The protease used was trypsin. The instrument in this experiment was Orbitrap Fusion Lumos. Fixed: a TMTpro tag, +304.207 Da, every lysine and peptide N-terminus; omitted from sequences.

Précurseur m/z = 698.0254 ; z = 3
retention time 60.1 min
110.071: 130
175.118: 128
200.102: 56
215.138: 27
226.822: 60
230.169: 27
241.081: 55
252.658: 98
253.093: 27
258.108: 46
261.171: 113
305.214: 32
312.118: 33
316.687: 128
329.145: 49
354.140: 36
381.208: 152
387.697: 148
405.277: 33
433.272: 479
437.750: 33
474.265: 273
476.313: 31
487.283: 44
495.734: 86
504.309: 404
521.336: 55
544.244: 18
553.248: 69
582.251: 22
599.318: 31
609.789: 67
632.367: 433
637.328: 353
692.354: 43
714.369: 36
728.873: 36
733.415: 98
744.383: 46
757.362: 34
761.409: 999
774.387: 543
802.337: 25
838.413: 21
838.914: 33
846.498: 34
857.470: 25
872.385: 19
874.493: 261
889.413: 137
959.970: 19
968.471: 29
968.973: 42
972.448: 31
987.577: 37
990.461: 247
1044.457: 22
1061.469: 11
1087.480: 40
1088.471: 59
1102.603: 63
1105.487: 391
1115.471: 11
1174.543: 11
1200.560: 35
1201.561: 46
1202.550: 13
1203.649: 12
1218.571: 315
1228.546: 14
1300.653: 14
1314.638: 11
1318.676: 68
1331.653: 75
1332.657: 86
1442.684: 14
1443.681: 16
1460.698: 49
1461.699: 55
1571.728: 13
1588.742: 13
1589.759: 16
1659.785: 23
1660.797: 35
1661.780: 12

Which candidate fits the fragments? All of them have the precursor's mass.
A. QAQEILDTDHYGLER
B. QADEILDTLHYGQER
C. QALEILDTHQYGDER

Candidate A: QAQEILDTDHYGLER.

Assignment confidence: confident, 99%
Peak identities: {"175.118": "y1", "474.265": "y4", "637.328": "y5", "774.387": "y6", "387.697": "y6++", "889.413": "y7", "990.461": "y8", "495.734": "y8++", "1105.487": "y9", "553.248": "y9++", "1218.571": "y10", "609.789": "y10++", "1331.653": "y11", "1460.698": "y12", "1588.742": "y13", "1659.785": "y14", "433.272": "b1", "504.309": "b2", "632.367": "b3", "761.409": "b4", "874.493": "b5", "987.577": "b6", "1102.603": "b7", "1203.649": "b8", "1318.676": "b9", "838.413": "b12++", "757.362": "y6-NH3", "872.385": "y7-NH3", "972.448": "y8-H2O", "1087.480": "y9-H2O", "544.244": "y9-H2O++", "1200.560": "y10-H2O", "1314.638": "y11-NH3", "1442.684": "y12-H2O", "1443.681": "y12-NH3", "1571.728": "y13-NH3", "487.283": "b2-NH3", "744.383": "b4-NH3", "857.470": "b5-NH3", "405.277": "a1", "476.313": "a2", "733.415": "a4", "846.498": "a5", "692.354": "p-NH3+++", "200.102": "internal AQ", "253.093": "internal DH", "258.108": "internal QE", "329.145": "internal AQE", "354.140": "internal TDH", "110.071": "immonium H", "305.214": "whole tag", "838.914": "b12++ 13C", "1201.561": "y10-H2O 13C", "1332.657": "y11 13C", "1461.699": "y12 13C", "1589.759": "y13 13C", "1660.797": "y14 13C"}